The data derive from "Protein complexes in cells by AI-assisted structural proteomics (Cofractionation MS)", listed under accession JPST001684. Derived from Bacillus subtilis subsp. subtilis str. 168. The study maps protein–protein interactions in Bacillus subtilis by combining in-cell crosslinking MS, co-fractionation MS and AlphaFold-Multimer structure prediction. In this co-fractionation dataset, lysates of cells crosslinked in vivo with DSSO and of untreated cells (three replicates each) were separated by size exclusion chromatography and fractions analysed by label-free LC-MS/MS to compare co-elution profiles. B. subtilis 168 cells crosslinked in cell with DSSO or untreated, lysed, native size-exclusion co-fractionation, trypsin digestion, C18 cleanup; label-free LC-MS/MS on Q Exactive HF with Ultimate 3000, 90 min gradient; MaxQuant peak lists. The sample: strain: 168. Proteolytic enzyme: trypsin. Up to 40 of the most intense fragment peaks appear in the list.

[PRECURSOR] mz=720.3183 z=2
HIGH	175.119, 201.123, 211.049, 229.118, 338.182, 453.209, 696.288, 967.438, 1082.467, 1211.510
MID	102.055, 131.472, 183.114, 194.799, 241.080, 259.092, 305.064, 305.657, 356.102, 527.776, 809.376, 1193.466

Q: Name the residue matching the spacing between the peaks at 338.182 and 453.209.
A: The gap amounts to 115.027; the matching residue is aspartate (D) at residue mass 115.027.

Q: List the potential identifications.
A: VEEDGTIQDDYR
Match confidence: 0.99

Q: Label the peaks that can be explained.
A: 102.06 [immonium E], 175.12 [y1], 201.12 [a2], 229.12 [b2], 241.08 [internal-EE-H2O], 259.09 [internal-EE], 338.18 [y2], 453.21 [y3], 696.29 [y5], 809.38 [y6], 967.44 [y8], 1082.47 [y9], 1211.51 [y10]

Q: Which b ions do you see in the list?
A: b2.

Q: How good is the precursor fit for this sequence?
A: With a calculated m/z of 720.3179, the error comes to +0.6 ppm.